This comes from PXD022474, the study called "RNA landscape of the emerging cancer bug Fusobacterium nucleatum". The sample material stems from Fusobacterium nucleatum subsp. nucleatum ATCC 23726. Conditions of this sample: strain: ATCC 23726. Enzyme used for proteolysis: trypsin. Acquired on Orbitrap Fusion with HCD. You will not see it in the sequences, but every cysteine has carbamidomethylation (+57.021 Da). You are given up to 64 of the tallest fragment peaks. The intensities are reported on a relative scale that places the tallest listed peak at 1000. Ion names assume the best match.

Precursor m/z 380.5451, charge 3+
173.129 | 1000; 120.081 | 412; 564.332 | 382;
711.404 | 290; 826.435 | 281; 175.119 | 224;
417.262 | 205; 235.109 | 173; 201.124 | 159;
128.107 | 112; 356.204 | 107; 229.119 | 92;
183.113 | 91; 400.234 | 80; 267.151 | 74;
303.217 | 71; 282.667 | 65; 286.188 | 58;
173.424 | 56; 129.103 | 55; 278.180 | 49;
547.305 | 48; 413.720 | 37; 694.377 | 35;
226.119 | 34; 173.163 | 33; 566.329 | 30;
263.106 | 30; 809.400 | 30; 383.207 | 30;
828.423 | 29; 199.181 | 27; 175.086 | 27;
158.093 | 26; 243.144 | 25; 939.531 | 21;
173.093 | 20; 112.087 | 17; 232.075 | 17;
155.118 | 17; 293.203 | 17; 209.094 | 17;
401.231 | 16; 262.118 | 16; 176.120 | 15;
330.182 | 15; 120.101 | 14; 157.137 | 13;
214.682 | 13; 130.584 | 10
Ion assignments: y1+ +R (175.119); y2+ +K (303.217); y3+ +N (417.262); y4+ +F (564.332); y4++ (282.667); y5+ +F (711.404); y5++ (356.204); y6+ +D (826.435); y6++ (413.720); y7+ +L (939.531); b2+ +SI (201.124); y1-NH3+ (158.093); y2-NH3+ (286.188); y3-NH3+ (400.234); y4-NH3+ (547.305); y5-NH3+ (694.377); y6-NH3+ (809.400); b2-H2O+ (183.113); a2+ (173.129); int LD (229.119); int DF-CO (235.109); int DF (263.106); imm. R-NH3 (112.087); imm. F (120.081); y1+ M+1 (176.120)
Likeliest peptide: SILDFFNKR, 0.99
Mods: none | Elemental formula: C53H82N14O14 | Calculated mass: 1138.6135 Da | Precursor mass error: -0.0 ppm | Matched intensity: 84% | Source protein: DNA replication and repair protein RecF (recF, D5RE76) | Position in protein: 327-335 | Protein's organism: Fusobacterium nucleatum | Observed mass: 1138.613 Da | Stretches of unproven order: S1-I2